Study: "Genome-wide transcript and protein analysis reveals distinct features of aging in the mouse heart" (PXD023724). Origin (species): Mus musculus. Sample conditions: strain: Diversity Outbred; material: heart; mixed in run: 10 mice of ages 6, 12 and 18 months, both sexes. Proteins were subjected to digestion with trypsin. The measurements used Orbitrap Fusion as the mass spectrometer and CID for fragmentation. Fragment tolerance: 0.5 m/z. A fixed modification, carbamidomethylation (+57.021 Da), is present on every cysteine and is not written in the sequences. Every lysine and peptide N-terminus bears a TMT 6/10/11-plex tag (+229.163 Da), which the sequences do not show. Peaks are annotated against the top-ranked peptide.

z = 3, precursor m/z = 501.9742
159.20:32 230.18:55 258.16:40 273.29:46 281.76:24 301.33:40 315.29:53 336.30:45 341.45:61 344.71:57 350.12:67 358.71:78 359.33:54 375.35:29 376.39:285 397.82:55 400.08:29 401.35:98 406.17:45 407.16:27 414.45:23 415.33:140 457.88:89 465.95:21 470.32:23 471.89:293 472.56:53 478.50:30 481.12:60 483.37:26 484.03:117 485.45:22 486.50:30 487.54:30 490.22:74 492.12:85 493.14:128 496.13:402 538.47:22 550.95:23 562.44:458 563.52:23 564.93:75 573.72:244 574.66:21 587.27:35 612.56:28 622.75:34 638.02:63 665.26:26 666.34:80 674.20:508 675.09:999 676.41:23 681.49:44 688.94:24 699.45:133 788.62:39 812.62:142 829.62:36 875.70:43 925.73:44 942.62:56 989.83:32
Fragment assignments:
159.20 → imm. W
376.39 → y1+
415.33 → b5++
471.89 → b6++
496.13 → precursor-H2O+++
562.44 → y2+
563.52 → y2+ iso1
573.72 → y7++
699.45 → b4-NH3+
788.62 → y4+
829.62 → b5+
875.70 → y5+
942.62 → b6+
Top candidate: ERNSLLWK (confident)
Modifications: only the fixed ones
Elemental formula: C63[13C]8H116N16[15N]2O17
Calculated mass: 1502.8975 Da
Precursor mass error: +2.2 ppm
Intensity explained: 36%
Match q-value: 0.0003
Protein: Titin (Ttn, A2ASS6)
Position in protein: 22005-22012
Species: Mus musculus